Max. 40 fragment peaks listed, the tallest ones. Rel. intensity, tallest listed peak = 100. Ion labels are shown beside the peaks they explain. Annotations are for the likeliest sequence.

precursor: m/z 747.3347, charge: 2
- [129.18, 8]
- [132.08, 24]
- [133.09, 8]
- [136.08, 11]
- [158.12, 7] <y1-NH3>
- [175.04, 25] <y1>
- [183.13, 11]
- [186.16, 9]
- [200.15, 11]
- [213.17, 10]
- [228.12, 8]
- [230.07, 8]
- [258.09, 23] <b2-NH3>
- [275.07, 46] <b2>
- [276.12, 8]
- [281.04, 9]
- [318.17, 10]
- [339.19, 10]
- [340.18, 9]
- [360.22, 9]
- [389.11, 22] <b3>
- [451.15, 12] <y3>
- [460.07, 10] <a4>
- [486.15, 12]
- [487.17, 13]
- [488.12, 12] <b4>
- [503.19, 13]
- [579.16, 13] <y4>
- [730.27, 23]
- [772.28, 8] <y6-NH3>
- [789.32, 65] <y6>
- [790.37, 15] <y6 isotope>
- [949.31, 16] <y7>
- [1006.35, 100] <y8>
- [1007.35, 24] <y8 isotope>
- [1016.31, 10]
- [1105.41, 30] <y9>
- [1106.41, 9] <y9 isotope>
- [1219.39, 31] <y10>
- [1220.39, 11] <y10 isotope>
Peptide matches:
  NC[Carbamidomethyl]NVGC[Carbamidomethyl]PIQFER (prob. 0.99)
Modified residues: carbamidomethylation on C2 and carbamidomethylation on C6 | Molecular formula: C61H96N20O20S2 | Theoretical neutral mass: 1492.6551 Da | Precursor error: -0.2 ppm | Observed mass: 1492.655 Da

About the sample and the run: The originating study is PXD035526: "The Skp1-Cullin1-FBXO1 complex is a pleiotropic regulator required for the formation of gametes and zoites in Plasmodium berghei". Organism of origin: Plasmodium berghei anka. The study examines the role of the SKP1/Cullin1/FBXO1 E3 ubiquitin ligase complex across Plasmodium berghei development. These runs are anti-HA co-immunoprecipitations of HA-tagged complex components (for example RBX1, SKP1, FBXO1, FBXL2, CDPK1) from purified gametocytes or ookinetes, compared with untagged wild-type controls, to identify interacting proteins. Conditions of this sample: strain: ANKA; extract: anti-HA co-immunoprecipitation. Fragments were measured at unit resolution, so match them within 0.5 m/z.